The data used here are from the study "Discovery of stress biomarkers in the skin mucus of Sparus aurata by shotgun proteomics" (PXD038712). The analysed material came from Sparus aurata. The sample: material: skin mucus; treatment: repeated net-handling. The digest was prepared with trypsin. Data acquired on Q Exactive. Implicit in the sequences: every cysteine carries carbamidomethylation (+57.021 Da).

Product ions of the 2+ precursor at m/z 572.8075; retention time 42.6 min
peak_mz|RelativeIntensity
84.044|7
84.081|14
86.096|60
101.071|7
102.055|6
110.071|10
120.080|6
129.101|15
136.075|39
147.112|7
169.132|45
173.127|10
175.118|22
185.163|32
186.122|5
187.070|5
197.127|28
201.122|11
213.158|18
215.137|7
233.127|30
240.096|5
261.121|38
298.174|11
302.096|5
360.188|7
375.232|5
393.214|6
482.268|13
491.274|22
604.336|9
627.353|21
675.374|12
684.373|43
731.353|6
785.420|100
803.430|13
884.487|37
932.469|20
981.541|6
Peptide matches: {"YPVTGPANAVR": "very strong, 99%"}
Monoisotopic mass: 1143.6037 Da
Precursor mass error: -2.8 ppm
Matched intensity: 64%
Cleavages seen: 6 of 10
Observed mass: 1143.600 Da
Annotated peaks:
mz,ion
785.42,y8
169.13,internal-PV-CO
684.37,y7
136.08,immonium Y
261.12,b2
884.49,y9
233.13,a2
197.13,internal-PV
491.27,y10²⁺
175.12,y1
627.35,y6
482.27,y10-H2O²⁺
298.17,internal-PVT
201.12,internal-VT
173.13,internal-VT-CO
360.19,b3
393.21,y8²⁺
981.54,y10